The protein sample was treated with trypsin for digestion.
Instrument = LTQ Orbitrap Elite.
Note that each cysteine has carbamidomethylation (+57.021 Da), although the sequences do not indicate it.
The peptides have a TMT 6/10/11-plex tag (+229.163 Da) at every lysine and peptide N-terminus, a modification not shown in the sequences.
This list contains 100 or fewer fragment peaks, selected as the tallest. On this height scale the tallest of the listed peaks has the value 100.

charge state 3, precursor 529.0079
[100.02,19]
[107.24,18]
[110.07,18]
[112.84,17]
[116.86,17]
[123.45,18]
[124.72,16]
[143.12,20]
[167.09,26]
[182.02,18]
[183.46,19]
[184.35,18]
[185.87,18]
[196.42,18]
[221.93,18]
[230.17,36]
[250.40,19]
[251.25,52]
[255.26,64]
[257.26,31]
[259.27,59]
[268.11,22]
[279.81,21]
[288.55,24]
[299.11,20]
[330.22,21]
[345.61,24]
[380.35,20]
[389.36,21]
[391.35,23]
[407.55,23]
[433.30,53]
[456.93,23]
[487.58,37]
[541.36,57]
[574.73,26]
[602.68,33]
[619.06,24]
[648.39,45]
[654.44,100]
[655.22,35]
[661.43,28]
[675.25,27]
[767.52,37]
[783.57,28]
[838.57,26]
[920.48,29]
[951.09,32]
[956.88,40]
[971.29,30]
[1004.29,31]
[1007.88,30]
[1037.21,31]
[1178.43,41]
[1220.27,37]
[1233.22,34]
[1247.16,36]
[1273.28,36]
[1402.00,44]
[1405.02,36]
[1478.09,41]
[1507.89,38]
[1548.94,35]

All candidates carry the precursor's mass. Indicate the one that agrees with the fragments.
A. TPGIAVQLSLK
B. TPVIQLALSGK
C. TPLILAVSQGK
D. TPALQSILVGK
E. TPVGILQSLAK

TPLILAVSQGK, option C. b and y ions with a match: 0 for A, 1 for B, 6 for C, 1 for D and 0 for E.

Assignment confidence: 99%
Peak annotations: 230.17 is tag ion, 433.30 is y2, 541.36 is b3, 648.39 is y4, 654.44 is b4, 767.52 is b5, 838.57 is b6